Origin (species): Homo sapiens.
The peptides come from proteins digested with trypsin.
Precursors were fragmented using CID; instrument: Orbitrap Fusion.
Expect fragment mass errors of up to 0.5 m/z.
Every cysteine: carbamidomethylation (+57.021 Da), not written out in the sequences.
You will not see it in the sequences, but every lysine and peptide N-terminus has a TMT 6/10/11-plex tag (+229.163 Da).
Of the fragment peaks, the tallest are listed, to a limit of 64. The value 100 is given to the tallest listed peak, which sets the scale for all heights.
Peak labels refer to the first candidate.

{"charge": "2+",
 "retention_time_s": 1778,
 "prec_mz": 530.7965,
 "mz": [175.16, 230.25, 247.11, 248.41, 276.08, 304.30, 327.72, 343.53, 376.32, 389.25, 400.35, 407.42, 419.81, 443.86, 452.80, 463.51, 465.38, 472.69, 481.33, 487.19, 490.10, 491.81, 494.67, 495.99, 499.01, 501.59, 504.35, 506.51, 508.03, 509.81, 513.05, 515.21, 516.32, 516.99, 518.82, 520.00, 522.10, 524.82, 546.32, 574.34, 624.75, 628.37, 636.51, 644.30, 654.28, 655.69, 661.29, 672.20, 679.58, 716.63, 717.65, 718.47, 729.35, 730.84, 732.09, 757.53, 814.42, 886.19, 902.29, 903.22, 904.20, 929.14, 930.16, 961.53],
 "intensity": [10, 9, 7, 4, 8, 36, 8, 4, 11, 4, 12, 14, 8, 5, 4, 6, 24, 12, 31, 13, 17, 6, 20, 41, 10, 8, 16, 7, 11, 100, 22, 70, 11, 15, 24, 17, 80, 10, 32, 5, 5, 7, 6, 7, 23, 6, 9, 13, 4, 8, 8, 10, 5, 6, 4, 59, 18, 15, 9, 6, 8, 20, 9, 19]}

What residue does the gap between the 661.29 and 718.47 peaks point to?
Subtraction gives 57.18, which matches the residue mass of glycine (G) (57.02).

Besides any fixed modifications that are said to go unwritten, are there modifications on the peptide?
No, none to report.

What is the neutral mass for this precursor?
Multiplying (m/z − 1.00728) by 2 gives a neutral mass of 1059.578 Da.

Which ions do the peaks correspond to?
{"175.16": "y1", "304.30": "y2", "546.32": "y4", "661.29": "y5", "718.47": "y6", "343.53": "b1", "400.35": "b2", "515.21": "b3", "628.37": "b4", "757.53": "b5", "644.30": "y5-NH3", "487.19": "a3", "522.10": "prec-H2O^2", "516.32": "b3 M+1"}

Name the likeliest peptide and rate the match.
LGDLEER - firm, 99%

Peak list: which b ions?
b1, b2, b3, b4 and b5.

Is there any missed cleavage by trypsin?
There are none.

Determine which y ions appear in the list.
y1, y2, y4, y5 and y6.